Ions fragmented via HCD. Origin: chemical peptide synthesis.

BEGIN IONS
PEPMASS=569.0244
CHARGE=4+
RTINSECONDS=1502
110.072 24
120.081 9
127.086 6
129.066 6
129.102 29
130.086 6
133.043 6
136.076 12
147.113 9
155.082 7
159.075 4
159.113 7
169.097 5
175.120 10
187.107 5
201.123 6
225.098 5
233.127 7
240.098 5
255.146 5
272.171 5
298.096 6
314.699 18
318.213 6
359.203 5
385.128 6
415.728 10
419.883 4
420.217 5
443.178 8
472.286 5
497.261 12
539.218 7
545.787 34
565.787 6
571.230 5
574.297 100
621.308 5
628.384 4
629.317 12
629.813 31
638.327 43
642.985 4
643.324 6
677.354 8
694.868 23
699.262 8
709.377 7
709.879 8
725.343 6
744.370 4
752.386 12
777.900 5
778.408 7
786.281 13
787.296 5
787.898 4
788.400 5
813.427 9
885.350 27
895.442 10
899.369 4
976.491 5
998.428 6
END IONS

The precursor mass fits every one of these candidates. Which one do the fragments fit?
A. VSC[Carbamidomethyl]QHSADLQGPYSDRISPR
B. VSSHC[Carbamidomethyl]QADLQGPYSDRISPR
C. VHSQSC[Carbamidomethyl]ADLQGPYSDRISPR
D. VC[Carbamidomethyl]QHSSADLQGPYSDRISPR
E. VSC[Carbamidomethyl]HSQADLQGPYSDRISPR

Answer: E (VSC[Carbamidomethyl]HSQADLQGPYSDRISPR). Totals of matched b and y ions: 20 for A, 20 for B, 18 for C, 19 for D and 22 for E.

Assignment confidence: near certain, 99%
Annotation: y10++ (574.30), y11++ (638.33), y9++ (545.79), y11-NH3++ (629.81), b8 (885.35), imm(H) (110.07), y12++ (694.87), y5++ (314.70), imm(Y) (136.08), y8++ (497.26), y13++ (752.39), y11-H2O++ (629.32), y16++ (895.44), y1 (175.12), y7++ (415.73), y7-NH3 (813.43), b8++ (443.18), internal GP (155.08), a2 (159.11), y17+++ M+1 (643.32), internal SC[Carbamidomethyl]H (385.13), b9 (998.43), y10-NH3++ (565.79), internal GP-CO (127.09), internal C[Carbamidomethyl]H (298.10), internal IS (201.12), y19+++ (725.34), imm(C(cam)) (133.04), y2-NH3 (255.15), y3 (359.20), internal HS (225.10), y2 (272.17), b2-H2O (169.10), b5 (571.23), y14++ M+1 (788.40), y4 (472.29), y8-NH3 (976.49), b2 (187.11), y17+++ (642.99), y14++ (787.90), y5 (628.38)